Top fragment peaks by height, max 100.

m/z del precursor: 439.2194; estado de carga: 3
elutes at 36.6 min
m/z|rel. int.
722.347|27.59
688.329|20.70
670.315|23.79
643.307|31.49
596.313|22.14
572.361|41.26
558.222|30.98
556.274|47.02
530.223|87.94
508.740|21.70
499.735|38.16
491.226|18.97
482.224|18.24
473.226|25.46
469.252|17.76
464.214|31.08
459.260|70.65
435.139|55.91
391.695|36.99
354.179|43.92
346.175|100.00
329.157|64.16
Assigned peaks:
329.16	y3-NH3
354.18	y6-H2O++
391.70	y7++
459.26	y4
464.21	y8-H2O++
473.23	y8++
499.74	y9-H2O++
508.74	y9++
556.27	y10-H2O++
572.36	y5
Ranking:
  WLAYGEIINGR plus an aluminium ion in place of three protons (+23.958 Da), site not determined - 90%

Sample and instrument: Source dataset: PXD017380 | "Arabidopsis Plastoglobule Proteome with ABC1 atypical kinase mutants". Material from Arabidopsis thaliana was analysed. Recorded for this sample: strain: Col-0; time: 2.5 weeks growth; medium: soil, 16 hour photoperiod. Digestion enzyme: trypsin. The mass spectrometer used for acquisition was Q Exactive.